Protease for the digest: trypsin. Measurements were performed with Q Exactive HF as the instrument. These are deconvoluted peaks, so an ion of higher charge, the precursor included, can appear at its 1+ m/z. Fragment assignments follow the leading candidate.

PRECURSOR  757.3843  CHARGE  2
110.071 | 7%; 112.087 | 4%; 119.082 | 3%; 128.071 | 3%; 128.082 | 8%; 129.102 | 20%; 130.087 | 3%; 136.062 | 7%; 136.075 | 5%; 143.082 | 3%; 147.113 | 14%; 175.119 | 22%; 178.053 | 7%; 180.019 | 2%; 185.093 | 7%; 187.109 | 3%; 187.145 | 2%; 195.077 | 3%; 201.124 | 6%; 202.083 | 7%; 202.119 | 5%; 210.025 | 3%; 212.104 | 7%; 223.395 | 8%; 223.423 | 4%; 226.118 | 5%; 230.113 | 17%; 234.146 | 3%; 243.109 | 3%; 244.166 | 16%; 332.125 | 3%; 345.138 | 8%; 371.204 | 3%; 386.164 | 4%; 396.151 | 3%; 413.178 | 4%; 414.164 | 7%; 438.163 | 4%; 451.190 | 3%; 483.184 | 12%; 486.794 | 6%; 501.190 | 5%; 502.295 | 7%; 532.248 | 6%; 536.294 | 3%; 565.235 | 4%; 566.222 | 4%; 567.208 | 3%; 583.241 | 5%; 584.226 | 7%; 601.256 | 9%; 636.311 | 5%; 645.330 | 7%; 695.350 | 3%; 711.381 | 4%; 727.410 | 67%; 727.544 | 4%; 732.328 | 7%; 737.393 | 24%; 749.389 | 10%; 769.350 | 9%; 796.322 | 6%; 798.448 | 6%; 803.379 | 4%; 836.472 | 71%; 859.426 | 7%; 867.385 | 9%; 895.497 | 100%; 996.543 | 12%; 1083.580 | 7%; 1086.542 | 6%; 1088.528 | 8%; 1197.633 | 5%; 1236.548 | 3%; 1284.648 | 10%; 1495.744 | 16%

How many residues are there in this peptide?
A total of 14 residues.

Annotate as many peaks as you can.
147.113 y1 +K, 502.295 y4 +NQI, 727.410 y6 +PQ, 798.448 y7 +A, 895.497 y8 +P, 996.543 y9 +T, 1083.580 y10 +S, 1197.633 y11 +N, 1284.648 y12 +S, 230.113 b2 +QT, 129.102 y1-H2O, 130.087 y1-NH3, 212.104 b2-H2O, 413.178 b4-H2O, 414.164 b4-NH3, 501.190 b5-NH3, 601.256 b6-H2O, 769.350 b8-H2O, 867.385 b9-NH3, 1236.548 b12-H2O, 202.119 a2, 202.083 SN internal, 226.118 PQ internal, 243.109 QN internal, 636.311 PAPQNQ internal

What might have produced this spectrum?
QTSNSTPAPQNQIK
Confidence in the match: confident
Other possibilities: none

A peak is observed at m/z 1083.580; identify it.
Ion y10 is the peak at m/z 1083.580: the last 10 residues (STPAPQNQIK), charge 1+.

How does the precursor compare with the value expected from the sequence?
Calculation gives m/z 757.3839, hence an error of +0.5 ppm.

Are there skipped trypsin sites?
No missed sites.